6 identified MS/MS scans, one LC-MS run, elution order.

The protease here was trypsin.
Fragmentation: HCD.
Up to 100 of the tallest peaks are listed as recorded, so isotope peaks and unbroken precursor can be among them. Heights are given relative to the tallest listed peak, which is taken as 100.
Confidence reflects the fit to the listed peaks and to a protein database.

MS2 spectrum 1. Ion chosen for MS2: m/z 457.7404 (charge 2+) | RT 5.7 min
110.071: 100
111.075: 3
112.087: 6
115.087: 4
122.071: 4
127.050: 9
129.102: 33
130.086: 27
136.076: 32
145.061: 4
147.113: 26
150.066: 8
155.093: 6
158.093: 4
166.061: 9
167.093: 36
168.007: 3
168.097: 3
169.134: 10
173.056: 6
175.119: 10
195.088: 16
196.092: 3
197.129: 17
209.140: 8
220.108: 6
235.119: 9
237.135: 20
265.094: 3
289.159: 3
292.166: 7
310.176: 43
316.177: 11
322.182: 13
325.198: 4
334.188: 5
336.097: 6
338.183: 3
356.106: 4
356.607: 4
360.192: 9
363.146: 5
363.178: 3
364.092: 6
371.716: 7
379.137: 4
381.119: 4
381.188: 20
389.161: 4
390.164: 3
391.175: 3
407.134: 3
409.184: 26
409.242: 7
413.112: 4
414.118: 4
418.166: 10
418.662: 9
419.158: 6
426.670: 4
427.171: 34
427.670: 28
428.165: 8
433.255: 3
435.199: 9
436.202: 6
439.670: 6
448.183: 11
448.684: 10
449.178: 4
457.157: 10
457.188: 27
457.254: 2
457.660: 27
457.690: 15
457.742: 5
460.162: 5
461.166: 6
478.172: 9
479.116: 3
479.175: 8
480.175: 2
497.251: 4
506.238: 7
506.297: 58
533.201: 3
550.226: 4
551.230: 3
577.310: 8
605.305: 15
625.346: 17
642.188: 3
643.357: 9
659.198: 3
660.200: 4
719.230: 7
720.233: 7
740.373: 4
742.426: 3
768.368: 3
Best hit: GDVHPVYK
Est. probability: 99%
Identified fragments:
110.07: imm. H
506.30: y4+
310.18: y2+
129.10: y1-H2O+
136.08: imm. Y
130.09: y1-NH3+
147.11: y1+
409.18: b4+
381.19: a4+
237.14: internal VH
197.13: internal PV
605.31: b6+
322.18: y5++
169.13: internal PV-CO
360.19: internal PVY
643.36: y5+
235.12: internal HP
577.31: a6+
209.14: internal VH-CO
506.24: b5+
409.24: y3+
371.72: y6++
292.17: y2-H2O+
173.06: b2+
457.74: p++
334.19: internal VHP
497.25: internal HPVY
145.06: a2+
740.37: a7+
768.37: b7+
433.26: internal VHPV
742.43: y6+
111.08: imm. H isotope
391.18: b4-H2O+

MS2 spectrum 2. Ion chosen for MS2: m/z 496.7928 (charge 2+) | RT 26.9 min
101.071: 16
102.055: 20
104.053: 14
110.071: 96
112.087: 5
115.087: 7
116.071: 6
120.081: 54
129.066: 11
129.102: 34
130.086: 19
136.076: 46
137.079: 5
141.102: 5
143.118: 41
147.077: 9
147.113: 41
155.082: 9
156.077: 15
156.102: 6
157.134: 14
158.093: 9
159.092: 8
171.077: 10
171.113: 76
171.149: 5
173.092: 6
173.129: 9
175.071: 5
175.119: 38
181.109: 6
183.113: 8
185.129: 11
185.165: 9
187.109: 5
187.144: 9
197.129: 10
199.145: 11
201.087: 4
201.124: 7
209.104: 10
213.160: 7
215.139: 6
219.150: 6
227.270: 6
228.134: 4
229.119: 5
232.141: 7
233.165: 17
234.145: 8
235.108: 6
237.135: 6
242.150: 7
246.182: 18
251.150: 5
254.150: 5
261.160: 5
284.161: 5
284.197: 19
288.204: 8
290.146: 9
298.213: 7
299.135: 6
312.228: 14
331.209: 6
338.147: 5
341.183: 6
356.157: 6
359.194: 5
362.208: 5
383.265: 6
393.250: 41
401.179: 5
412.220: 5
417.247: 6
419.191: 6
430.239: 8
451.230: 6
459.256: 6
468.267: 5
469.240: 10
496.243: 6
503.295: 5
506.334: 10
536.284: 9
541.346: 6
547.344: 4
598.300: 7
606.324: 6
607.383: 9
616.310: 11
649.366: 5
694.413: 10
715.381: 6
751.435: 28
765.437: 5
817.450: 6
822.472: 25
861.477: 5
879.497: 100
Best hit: IGAGSTIFVK
Est. probability: 99%
Identified fragments:
879.50: y9+
171.11: b2+
120.08: imm. F
147.11: y1+
143.12: a2+
393.25: y3+
129.10: y1-H2O+
751.44: y7+
822.47: y8+
130.09: y1-NH3+
246.18: y2+
469.24: b6-H2O+
506.33: y4+
694.41: y6+
607.38: y5+
242.15: b3+
359.19: internal GSTI
861.48: y9-H2O+
362.21: internal TIF

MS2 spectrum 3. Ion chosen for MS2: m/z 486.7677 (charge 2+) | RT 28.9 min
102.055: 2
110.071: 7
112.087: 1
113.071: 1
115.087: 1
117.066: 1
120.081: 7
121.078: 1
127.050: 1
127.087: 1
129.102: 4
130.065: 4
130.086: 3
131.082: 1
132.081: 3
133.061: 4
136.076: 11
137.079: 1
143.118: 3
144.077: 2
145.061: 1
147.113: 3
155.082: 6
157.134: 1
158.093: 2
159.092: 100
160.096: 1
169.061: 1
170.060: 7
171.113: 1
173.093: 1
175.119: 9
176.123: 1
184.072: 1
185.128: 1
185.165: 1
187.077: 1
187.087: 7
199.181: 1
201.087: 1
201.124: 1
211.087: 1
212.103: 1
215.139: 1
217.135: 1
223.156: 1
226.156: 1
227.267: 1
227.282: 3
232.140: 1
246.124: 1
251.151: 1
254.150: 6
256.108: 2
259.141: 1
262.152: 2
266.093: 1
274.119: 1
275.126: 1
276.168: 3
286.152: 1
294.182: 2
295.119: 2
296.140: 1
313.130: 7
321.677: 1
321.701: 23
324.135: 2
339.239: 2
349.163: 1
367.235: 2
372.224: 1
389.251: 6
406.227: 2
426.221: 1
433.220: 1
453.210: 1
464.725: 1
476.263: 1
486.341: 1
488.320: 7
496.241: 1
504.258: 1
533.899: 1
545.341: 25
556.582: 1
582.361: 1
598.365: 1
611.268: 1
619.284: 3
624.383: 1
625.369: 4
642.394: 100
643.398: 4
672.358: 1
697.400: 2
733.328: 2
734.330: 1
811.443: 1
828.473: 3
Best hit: GSWPGVITR
Est. probability: 99%
Identified fragments:
159.09: imm. W
642.39: y6+
545.34: y5+
321.70: y6++
175.12: y1+
313.13: b3-H2O+
254.15: internal PGV
389.25: y3+
155.08: internal PG
625.37: y6-NH3+
643.40: y6+ isotope
276.17: y2+
828.47: y7+
406.23: y7-NH3++
158.09: y1-NH3+
367.24: internal PGVI
256.11: internal SW-H2O
811.44: y7-NH3+
259.14: y2-NH3+
160.10: imm. W isotope
145.06: b2+
127.09: internal PG-CO
274.12: internal SW
372.22: y3-NH3+
624.38: y6-H2O+
215.14: internal IT
246.12: internal SW-CO
117.07: a2+
112.09: imm. R-NH3
176.12: y1+ isotope
127.05: b2-H2O+

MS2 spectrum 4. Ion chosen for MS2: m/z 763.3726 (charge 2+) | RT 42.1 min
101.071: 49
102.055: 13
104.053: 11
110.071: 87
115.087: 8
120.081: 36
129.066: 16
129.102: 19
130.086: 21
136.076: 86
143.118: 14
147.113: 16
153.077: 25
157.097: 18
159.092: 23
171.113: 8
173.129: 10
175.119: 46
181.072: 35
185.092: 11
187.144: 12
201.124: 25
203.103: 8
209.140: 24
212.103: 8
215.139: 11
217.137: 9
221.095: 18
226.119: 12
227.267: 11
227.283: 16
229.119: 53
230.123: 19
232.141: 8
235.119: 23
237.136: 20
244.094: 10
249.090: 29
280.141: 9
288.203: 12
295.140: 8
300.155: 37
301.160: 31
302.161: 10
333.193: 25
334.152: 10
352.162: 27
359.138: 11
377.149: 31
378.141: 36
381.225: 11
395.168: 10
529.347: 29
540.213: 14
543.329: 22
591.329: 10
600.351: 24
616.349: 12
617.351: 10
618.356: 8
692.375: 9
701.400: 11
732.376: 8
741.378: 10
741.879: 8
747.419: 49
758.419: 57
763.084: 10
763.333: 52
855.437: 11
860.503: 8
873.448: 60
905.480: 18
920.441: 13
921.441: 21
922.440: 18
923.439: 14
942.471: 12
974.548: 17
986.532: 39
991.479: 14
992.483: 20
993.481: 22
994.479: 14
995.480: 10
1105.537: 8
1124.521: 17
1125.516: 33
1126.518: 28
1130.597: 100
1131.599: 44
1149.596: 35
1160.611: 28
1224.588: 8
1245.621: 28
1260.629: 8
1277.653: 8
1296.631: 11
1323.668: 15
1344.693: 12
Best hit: M(+15.99)TQYIDGTGPLWK
Est. probability: 99%
Identified fragments:
136.08: imm. Y
873.45: y8+
758.42: y7+
101.07: imm. Q
986.53: y9+
1149.60: y10+
377.15: b3+
249.09: b2+
333.19: y2+
600.35: y5+
159.09: imm. W
543.33: y4+
130.09: y1-NH3+
129.10: y1-H2O+
221.10: a2+
147.11: y1+
540.21: b4+
855.44: y8-H2O+
104.05: imm. M
701.40: y6+
185.09: b2-CH4SO+
359.14: b3-H2O+
1260.63: y11-NH3+
1277.65: y11+

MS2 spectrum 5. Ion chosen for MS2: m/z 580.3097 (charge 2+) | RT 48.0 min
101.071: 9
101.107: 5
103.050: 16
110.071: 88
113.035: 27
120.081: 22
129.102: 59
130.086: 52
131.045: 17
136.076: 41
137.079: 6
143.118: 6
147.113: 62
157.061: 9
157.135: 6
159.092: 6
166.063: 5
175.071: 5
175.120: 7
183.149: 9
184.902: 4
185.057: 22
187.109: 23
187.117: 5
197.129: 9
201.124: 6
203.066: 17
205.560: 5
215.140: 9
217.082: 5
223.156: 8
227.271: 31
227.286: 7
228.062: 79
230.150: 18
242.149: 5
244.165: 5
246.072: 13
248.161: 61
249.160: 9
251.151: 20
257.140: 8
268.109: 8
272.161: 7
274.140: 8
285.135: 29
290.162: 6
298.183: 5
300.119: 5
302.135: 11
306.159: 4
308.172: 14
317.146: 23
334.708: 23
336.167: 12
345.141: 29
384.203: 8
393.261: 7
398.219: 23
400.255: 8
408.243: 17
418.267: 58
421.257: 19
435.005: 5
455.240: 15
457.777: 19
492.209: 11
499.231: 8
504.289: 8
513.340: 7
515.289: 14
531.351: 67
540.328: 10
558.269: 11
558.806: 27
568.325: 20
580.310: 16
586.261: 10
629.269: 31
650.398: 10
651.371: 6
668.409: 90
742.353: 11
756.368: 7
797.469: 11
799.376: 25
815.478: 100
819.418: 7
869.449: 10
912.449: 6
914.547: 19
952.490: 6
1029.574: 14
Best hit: (+43.01)-SDVFHLGLTK
Est. probability: 90%
Identified fragments:
815.48: y7+
668.41: y6+
110.07: imm. H
228.06: b2-H2O+
531.35: y5+
147.11: y1+
248.16: y2+
129.10: y1-H2O+
418.27: y4+
130.09: y1-NH3+
629.27: b5+
345.14: b3+
285.14: internal FH
799.38: b7+
334.71: y6++
398.22: internal FHL
317.15: a3+
120.08: imm. F
251.15: internal HL
421.26: internal HLGL
914.55: y8+
457.78: y8++
230.15: y2-H2O+
408.24: y7++
131.05: b1+
103.05: a1+
580.31: p++
455.24: internal FHLG
1029.57: y9+
515.29: y9++
308.17: internal HLG
246.07: b2+
492.21: b4+
742.35: b6+
797.47: y7-H2O+
650.40: y6-H2O+
215.14: internal LT
197.13: internal LT-H2O
384.20: internal VFH
400.26: y4-H2O+
257.14: internal FH-CO
499.23: internal DVFH
223.16: internal HL-CO
272.16: internal GLT
513.34: y5-H2O+
101.11: imm. K

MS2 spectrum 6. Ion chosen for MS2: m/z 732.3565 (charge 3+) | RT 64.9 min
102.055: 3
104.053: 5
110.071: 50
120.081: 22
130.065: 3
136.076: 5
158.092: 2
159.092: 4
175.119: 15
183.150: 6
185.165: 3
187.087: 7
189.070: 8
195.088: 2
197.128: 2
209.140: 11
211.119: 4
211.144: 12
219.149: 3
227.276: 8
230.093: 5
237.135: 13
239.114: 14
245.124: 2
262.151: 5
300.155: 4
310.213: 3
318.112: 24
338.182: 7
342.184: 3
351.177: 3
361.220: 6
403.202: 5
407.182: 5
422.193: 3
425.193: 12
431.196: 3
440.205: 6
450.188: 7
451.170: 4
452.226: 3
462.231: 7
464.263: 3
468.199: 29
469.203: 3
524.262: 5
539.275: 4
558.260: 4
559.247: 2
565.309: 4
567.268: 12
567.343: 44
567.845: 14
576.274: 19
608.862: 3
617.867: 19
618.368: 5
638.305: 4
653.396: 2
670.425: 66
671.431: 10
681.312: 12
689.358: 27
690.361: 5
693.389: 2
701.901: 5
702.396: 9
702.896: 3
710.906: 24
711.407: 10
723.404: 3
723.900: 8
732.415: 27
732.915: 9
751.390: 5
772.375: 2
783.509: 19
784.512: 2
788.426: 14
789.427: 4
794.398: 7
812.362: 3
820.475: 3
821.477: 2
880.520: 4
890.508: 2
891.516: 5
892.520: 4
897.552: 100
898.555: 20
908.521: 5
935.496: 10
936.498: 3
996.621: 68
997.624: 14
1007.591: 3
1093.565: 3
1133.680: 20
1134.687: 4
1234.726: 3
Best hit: MGEIPLMTDNGTFVINGTER
Est. probability: 99%
Identified fragments:
689.36: y6+
318.11: b3+
120.08: imm. F
576.27: y5+
175.12: y1+
788.43: y7+
935.50: y8+
189.07: b2+
462.23: y4+
690.36: y6+ isotope
403.20: a4+
104.05: imm. M
558.26: y5-H2O+
789.43: y7+ isotope
102.06: imm. E
431.20: b4+
1093.57: y10+
936.50: y8+ isotope
772.38: b7+
559.25: y5-NH3+
158.09: y1-NH3+